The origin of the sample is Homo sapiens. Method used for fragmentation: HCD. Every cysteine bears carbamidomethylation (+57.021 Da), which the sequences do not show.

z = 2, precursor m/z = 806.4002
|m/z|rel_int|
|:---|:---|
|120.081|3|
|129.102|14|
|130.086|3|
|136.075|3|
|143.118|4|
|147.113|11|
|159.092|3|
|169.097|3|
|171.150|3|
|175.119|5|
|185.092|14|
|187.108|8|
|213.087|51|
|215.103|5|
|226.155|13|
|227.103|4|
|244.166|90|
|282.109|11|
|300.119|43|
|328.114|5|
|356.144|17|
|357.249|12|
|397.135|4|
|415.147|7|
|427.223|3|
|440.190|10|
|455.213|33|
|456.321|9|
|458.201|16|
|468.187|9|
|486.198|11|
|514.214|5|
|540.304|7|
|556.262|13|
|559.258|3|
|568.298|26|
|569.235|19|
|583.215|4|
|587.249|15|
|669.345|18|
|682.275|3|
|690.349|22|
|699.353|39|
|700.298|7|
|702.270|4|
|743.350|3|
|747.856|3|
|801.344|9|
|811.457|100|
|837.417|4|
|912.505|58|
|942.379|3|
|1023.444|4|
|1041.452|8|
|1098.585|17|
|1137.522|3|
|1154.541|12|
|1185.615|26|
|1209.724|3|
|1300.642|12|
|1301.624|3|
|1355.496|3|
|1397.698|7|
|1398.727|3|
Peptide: VDPDSWTPEEVIPK 99%
Modifications: none
Calculated monoisotopic mass: 1610.7828 Da
Mass error: +1.9 ppm
Cleavages seen: 10 of 13
Protein: Prolyl 3-hydroxylase 1 (P3H1, Q32P28)
Position in protein: 388-401
Taxon: Homo sapiens
Measured neutral mass: 1610.786 Da
Ion assignments: y1-H2O = 129.102, y1-NH3 = 130.086, y1 = 147.113, W immonium = 159.092, internal DP-CO = 185.092, a2 = 187.108, internal DP = 213.087, b2 = 215.103, y2-H2O = 226.155, internal PE = 227.103, y2 = 244.166, internal PDS-H2O = 282.109, internal PDS = 300.119, internal DPD = 328.114, internal PEE = 356.144, y3 = 357.249, internal DPDS = 415.147, internal PEEV = 455.213, y4 = 456.321, internal PDSW = 486.198, b5 = 514.214, internal PEEVI = 568.298, internal PDSWT = 587.249, y12-H2O 2+ = 690.349, y12 2+ = 699.353, b6 = 700.298, y13-H2O 2+ = 747.856, b7 = 801.344, y7 = 811.457, y8 = 912.505, y9 = 1098.585, y10 = 1185.615, y11 = 1300.642, y12 = 1397.698